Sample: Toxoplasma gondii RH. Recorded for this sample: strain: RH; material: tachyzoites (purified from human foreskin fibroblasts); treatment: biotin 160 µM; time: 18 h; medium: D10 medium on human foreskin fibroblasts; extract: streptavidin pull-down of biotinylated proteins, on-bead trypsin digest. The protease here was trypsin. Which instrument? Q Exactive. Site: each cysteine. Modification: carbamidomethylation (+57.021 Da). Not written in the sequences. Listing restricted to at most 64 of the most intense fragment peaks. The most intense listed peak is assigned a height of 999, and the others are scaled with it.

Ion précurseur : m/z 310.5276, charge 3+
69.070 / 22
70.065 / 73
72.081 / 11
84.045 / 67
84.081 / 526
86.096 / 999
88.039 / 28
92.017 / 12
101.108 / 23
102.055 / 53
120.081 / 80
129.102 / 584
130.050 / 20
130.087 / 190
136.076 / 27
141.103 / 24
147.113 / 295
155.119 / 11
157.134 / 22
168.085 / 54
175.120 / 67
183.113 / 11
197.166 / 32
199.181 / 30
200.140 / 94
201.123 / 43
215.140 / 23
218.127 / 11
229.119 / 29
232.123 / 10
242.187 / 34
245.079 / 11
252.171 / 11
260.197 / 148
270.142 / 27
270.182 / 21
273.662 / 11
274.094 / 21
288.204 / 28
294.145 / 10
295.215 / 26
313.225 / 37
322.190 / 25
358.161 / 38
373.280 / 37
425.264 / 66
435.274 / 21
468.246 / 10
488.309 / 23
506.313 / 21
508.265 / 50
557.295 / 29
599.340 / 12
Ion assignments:
| m/z | ion |
|---|---|
| 147.113 | y1+ +K |
| 260.197 | y2+ +L |
| 373.280 | y3+ +L |
| 488.309 | y4+ +D |
| 200.140 | b2+ +AK |
| 313.225 | b3+ +I |
| 557.295 | b5+ +ED |
| 129.102 | y1-H2O+ |
| 130.087 | y1-NH3+ |
| 242.187 | y2-H2O+ |
| 599.340 | y5-H2O+ |
| 183.113 | b2-NH3+ |
| 295.215 | b3-H2O+ |
| 270.142 | b5-H2O++ |
| 201.123 | internal DL-CO |
| 229.119 | internal DL |
| 245.079 | internal ED |
| 358.161 | internal IED |
| 84.045 | imm(E-H2O) |
| 84.081 | imm(K-NH3) |
| 86.096 | imm(L/I) |
| 88.039 | imm(D) |
| 101.108 | imm(K) |
| 102.055 | imm(E) |
Best match: AKIEDLLK
Confidence: 99%
Matched intensity: 80%
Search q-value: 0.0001
Neutral mass: 928.561 Da